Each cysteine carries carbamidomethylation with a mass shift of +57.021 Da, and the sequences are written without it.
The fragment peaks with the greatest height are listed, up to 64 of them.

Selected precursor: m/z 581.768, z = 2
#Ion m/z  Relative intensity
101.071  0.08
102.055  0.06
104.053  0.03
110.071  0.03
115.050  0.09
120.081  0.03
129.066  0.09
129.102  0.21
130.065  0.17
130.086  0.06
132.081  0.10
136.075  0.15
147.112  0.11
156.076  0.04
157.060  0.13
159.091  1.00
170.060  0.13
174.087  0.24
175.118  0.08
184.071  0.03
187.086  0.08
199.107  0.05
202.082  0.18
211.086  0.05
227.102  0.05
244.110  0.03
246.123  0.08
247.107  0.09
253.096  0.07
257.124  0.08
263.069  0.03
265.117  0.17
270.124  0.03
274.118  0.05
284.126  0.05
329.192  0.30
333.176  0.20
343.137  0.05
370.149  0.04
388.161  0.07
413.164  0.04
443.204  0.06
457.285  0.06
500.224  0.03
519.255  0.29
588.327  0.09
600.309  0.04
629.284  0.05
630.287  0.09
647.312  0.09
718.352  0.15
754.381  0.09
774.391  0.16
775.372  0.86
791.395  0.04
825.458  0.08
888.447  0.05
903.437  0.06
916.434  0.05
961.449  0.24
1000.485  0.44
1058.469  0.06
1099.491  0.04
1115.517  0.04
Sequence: NSWGAQWGEK
Conf.: high
Mods: none | Intensity explained: 56% | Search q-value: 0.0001 | Organism: Homo sapiens
Ion assignments:
mz,ion
101.071,Imm-Q
102.055,Imm-E
129.066,internal GA
129.102,y1-H2O
130.086,y1-NH3
147.112,y1
159.091,Imm-W
174.087,a2
184.071,b2-H2O
202.082,b2
246.123,internal SW-CO
257.124,internal GAQ
274.118,internal SW
333.176,y3
370.149,b3-H2O
388.161,b3
443.204,internal WGAQ
519.255,y4
630.287,y5-NH3
647.312,y5
718.352,y6
775.372,y7
961.449,y8

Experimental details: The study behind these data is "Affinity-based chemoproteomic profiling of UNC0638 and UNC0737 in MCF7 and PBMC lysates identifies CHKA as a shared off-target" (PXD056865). The sample was sourced from Homo sapiens. Affinity-based chemoproteomics was used to find protein targets of the G9a/GLP inhibitor UNC0638 and its inactive control UNC0737. A biotinylated UNC0638 analogue on streptavidin beads enriched binders from MCF7 or PBMC lysates pre-incubated with DMSO, UNC0638 or UNC0737 as competitors. The sample: strain: peripheral blood mononuclear cells; material: whole cell lysate; extract: affinity pull-down on immobilised UNC0965 (biotinylated UNC0638). Proteolytic enzyme: trypsin. Measured on Q Exactive. The software merged each recognised isotope cluster into one peak at charge 1.